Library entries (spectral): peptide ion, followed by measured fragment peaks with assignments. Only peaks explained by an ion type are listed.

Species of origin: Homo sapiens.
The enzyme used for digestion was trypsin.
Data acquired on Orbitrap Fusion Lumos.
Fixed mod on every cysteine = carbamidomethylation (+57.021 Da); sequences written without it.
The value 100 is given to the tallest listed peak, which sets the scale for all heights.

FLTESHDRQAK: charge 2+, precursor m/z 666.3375
1071.520,100 <y9>
233.164,97 <a2>
536.263,77 <y9^2>
841.432,59 <y7>
657.832,56 <p-NH3^2>
261.159,50 <b2>
592.805,47 <y10^2>
657.333,42 <p-H2O^2>
120.080,39 <imm(F)>
593.295,36 <b10^2>
970.473,35 <y8>
754.394,34 <y6>
502.308,26 <y4>
617.337,19 <y5>
218.149,17 <y2>
129.102,16 <y1-H2O>
147.112,16 <y1>
Certainty: confident

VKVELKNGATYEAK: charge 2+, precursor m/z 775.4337
129.102,100 <y1-H2O>
853.406,53 <y8>
661.852,48 <y12^2>
1223.624,43 <y11>
1322.685,42 <y12>
218.150,40 <y2>
981.505,36 <y9>
1332.718,30 <b12>
228.171,28 <b2>
725.896,24 <y13^2>
1094.581,24 <y10>
766.917,22 <p-NH3^2>
327.239,19 <b3>
147.112,19 <y1>
739.366,18 <y7>
569.372,15 <b5>
766.432,14 <p-H2O^2>
1205.634,14 <y11-H2O>
456.280,13 <b4>
611.300,11 <y5>
510.259,10 <y4>
102.055,6 <imm(E)>
Certainty: confident